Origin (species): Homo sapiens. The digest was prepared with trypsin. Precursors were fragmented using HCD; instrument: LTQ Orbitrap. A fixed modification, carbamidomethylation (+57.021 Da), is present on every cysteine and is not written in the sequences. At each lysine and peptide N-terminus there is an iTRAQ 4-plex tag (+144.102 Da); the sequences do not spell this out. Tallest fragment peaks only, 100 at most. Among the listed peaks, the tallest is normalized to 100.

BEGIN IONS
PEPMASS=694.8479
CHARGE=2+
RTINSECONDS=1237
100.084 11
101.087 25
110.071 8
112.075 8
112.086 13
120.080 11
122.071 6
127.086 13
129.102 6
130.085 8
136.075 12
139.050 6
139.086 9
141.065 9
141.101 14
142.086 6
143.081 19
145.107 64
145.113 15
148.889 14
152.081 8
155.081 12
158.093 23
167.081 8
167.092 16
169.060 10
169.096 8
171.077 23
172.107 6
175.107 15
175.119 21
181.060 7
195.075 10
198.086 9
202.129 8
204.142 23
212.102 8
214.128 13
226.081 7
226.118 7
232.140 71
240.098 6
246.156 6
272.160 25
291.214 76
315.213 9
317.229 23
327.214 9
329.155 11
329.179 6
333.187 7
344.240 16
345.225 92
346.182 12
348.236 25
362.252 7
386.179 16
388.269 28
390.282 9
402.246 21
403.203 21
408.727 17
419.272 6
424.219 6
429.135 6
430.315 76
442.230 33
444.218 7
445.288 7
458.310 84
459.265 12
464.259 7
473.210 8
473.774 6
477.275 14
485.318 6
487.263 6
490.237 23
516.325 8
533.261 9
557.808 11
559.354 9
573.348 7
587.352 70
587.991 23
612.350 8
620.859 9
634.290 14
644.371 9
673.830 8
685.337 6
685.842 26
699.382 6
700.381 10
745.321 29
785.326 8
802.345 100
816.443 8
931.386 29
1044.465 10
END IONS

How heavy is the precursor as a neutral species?
Multiplying (m/z − 1.00728) by 2 gives a neutral mass of 1387.681 Da.

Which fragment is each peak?
y1 +R	175.12
y4 +GGG	346.18
y5 +G	403.20
y6 +S	490.24
y8 +GS	634.29
y9 +E[-18.0106]	745.32
y10 +G	802.35
y11 +E	931.39
y12 +L	1044.47
b1 +S	232.14
b2 +L	345.23
b3 +L	458.31
b4 +E	587.35
b5 +G	644.37
y1-NH3	158.09
y2-H2O	214.13
y4-NH3	329.16
y5-NH3	386.18
y6-NH3	473.21
b2-H2O	327.21
a2	317.23
a3	430.32
a4	559.35
p-H2O++	685.84
int GE[-18.0106]-CO	141.07
int GE[-18.0106]	169.06
int GE[-18.0106]G	226.08
imm R-NH3	112.09

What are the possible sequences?
SLLEGE[-18.0106]GSSGGGGR [probable, 90%]

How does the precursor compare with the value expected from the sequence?
m/z calculated: 694.8480. Resulting error: -0.1 ppm.

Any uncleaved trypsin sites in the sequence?
No missed sites.